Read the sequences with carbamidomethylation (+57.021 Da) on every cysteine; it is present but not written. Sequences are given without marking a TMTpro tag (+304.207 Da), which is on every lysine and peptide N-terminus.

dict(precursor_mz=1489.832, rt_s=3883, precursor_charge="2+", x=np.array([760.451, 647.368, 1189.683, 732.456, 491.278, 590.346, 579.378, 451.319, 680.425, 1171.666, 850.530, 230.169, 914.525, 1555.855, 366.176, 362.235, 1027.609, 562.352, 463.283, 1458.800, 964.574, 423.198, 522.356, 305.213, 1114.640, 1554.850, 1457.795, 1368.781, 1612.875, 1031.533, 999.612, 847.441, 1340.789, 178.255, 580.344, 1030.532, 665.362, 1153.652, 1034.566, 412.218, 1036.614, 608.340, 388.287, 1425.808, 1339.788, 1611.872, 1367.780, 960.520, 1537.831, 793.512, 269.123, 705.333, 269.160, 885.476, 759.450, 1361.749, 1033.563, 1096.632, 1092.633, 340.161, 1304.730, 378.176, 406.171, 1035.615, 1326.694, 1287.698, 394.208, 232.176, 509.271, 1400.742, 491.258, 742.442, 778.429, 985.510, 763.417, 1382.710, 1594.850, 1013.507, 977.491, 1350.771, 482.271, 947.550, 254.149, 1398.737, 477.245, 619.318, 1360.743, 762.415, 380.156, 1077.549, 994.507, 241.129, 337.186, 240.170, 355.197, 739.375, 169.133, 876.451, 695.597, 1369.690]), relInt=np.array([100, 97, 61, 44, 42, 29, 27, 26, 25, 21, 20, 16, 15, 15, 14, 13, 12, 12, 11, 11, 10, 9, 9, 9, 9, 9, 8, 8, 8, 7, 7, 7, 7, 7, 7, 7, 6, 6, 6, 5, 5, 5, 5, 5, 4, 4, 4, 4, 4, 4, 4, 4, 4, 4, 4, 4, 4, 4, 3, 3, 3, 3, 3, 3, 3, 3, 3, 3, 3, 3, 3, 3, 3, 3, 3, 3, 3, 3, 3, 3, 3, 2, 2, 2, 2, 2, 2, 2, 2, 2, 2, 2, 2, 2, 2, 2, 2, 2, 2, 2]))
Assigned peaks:
| m/z | ion |
|---|---|
| 451.319 | y1 |
| 522.356 | y2 |
| 579.378 | y3 |
| 680.425 | y4 |
| 793.512 | y5 |
| 850.530 | y6 |
| 964.574 | y7 |
| 1035.615 | y8 |
| 1092.633 | y9 |
| 1189.683 | y10 |
| 1360.743 | y12 |
| 1457.795 | y13 |
| 1554.850 | y14 |
| 1611.872 | y15 |
| 362.235 | b1 |
| 491.278 | b2 |
| 590.346 | b3 |
| 647.368 | b4 |
| 760.451 | b5 |
| 914.525 | b7 |
| 1027.609 | b8 |
| 1114.640 | b9 |
| 1171.666 | b10 |
| 1367.780 | b12 |
| 947.550 | y7-17 |
| 1537.831 | y14-17 |
| 1594.850 | y15-17 |
| 742.442 | b5-18 |
| 1096.632 | b9-18 |
| 1153.652 | b10-18 |
| 463.283 | a2 |
| 562.352 | a3 |
| 732.456 | a5 |
| 999.612 | a8 |
| 1339.788 | a12 |
| 254.149 | internal-GPV |
| 269.123 | internal-PGN |
| 340.161 | internal-NPGA |
| 355.197 | internal-PGLS |
| 366.176 | internal-PPGN |
| 412.218 | internal-PGLSG |
| 423.198 | internal-PGNPG |
| 509.271 | internal-PGLSGP |
| 305.213 | tag ion |
| 1340.789 | a12 iso1 |
| 1361.749 | y12 iso1 |
| 1458.800 | y13 iso1 |
| 1555.855 | y14 iso1 |
| 1612.875 | y15 iso1 |
Peptide matches:
1. GEVGLPGLSGPVGPPGNPGANGLTGAK (very strong)
Monoisotopic mass: 2977.6482 Da
Share of listed intensity explained: 79%
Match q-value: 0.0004
Source protein: Collagen alpha-2(I) chain (COL1A2, P08123)
Protein positions: 283-309
Protein's organism: Homo sapiens
Measured neutral mass: 2977.649 Da
Residues whose order the peaks leave open: P6-G7, P11-V12, G16-N17

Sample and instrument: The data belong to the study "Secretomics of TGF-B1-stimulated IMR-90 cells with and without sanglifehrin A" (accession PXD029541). Sampled organism(s): Homo sapiens. Sample details: strain: IMR-90; material: lung fibroblast culture supernatant (secretome); method: TMT multiplexed, Orbitrap Fusion Lumos; extract: tryptic peptides. The proteins were cleaved with trypsin.